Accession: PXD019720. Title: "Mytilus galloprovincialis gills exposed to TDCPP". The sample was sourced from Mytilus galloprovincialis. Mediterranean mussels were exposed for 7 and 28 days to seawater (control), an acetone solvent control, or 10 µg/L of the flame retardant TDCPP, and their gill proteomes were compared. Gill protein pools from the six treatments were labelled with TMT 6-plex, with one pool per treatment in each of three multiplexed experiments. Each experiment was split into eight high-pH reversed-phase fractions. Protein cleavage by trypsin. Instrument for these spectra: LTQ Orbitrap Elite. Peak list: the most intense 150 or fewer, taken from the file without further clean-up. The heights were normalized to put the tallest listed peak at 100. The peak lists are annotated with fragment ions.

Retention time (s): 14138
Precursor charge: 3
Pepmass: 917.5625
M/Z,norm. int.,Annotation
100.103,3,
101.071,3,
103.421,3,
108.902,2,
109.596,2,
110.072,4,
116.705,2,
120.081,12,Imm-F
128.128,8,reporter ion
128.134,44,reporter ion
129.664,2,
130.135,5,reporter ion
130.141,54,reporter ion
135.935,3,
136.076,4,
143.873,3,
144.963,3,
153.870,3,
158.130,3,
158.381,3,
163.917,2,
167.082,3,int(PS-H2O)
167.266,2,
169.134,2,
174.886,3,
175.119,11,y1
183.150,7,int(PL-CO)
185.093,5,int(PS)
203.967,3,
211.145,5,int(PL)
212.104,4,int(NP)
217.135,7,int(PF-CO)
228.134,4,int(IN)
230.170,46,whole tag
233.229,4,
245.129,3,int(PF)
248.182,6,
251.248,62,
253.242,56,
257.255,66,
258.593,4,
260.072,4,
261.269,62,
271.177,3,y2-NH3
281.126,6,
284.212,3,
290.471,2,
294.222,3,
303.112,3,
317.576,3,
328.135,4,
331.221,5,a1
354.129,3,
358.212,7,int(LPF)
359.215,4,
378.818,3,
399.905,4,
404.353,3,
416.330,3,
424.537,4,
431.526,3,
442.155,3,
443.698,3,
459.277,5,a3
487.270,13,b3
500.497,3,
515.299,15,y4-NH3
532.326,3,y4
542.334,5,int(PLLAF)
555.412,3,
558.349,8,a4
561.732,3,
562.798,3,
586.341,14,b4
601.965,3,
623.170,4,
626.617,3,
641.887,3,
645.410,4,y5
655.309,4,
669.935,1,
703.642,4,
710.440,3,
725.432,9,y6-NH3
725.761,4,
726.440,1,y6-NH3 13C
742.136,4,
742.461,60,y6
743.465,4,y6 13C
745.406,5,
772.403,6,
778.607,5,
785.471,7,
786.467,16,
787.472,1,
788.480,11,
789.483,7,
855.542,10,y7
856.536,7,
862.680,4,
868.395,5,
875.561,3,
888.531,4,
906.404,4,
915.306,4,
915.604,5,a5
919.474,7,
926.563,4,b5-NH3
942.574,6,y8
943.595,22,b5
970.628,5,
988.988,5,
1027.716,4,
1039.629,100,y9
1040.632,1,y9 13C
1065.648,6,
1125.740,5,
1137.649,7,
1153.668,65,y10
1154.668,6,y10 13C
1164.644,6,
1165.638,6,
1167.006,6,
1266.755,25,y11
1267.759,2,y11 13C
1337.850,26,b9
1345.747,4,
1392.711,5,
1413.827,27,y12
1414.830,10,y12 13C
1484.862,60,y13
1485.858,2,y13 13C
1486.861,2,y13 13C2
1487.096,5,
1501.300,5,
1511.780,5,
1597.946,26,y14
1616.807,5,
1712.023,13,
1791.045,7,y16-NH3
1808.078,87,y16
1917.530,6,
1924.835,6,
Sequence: (tmt)-EGAVK(tmt)PLLAFINPSIPLPFLR
Confidence: very strong
Modifications: a TMT 6/10/11-plex tag on the N-terminus and a TMT 6/10/11-plex tag on K5
Chemical formula: C127[13C]8H218N28[15N]2O30
Precursor error: -0.3 ppm
Explained intensity: 58%
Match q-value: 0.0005
Observed mass: 2749.666 Da